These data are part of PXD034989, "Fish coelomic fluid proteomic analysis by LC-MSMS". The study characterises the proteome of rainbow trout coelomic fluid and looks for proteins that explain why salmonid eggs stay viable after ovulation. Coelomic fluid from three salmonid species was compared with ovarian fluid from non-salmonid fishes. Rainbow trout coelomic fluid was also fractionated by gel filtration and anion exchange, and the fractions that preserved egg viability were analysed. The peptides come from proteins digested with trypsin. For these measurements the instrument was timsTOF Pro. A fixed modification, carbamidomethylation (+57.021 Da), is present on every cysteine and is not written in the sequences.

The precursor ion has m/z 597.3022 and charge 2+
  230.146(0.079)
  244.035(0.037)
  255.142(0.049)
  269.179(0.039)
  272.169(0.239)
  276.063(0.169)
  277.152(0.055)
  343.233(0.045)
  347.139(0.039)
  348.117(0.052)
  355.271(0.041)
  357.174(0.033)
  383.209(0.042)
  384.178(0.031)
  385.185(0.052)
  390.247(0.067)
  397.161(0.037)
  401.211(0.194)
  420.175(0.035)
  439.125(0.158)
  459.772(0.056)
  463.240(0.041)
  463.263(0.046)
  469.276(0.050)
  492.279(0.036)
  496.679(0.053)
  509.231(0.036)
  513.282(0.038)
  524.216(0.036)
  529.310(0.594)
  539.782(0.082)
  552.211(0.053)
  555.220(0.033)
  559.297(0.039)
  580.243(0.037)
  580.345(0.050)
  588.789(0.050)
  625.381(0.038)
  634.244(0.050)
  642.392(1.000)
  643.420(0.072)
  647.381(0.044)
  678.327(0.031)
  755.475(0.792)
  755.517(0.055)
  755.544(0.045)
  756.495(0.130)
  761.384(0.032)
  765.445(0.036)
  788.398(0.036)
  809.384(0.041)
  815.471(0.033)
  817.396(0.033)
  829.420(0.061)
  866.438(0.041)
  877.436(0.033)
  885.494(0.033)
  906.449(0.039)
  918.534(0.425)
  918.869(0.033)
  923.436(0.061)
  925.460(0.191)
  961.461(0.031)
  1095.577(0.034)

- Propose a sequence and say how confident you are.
  1. DCYLLKEPR 99%

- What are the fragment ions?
  y_2-NH3 255.142, y_2 272.169, b_2 276.063, int(YL) 277.152, int(LLK) 355.271, y_3 401.211, b_3 439.125, y_7²⁺ 459.772, a_4 524.216, y_4 529.310, y_8²⁺ 539.782, b_4 552.211, parent-NH3²⁺ 588.789, y_5 642.392, y_6 755.475, y_7 918.534